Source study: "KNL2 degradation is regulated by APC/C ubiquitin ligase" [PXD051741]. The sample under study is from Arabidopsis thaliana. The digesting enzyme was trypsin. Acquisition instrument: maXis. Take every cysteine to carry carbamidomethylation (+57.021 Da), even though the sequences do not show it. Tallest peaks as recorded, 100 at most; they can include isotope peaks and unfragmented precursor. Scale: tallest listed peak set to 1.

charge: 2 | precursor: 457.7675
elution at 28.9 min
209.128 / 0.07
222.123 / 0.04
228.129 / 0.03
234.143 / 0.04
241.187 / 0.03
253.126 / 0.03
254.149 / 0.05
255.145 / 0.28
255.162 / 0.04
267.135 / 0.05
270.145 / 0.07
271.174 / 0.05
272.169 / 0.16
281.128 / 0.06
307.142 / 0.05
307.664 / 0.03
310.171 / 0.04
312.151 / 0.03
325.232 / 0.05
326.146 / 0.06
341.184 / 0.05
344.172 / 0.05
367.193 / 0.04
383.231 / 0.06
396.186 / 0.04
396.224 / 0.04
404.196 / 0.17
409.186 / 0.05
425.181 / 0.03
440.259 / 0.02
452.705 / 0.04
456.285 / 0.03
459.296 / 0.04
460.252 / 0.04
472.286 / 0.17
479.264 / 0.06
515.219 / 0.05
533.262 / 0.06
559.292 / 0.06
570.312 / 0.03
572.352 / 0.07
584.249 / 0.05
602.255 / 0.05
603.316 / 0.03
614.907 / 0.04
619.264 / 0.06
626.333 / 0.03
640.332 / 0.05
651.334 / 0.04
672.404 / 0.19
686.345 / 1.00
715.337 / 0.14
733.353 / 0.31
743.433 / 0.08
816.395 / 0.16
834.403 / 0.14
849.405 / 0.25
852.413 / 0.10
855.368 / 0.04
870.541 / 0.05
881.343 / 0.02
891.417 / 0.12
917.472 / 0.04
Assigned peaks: y2 272.169; y4 472.286; y6 672.404; y2-NH3 255.145; b3-H2O 312.151
Best hit: LESISLPR (prob. 90%)
Formula: C40H71N11O13 | Backbone bonds with an ion: 3 of 7 | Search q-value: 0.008 | Neutral mass: 913.520 Da | Residues whose order the peaks leave open: L1-E2, S3-I4, S5-L6, P7-R8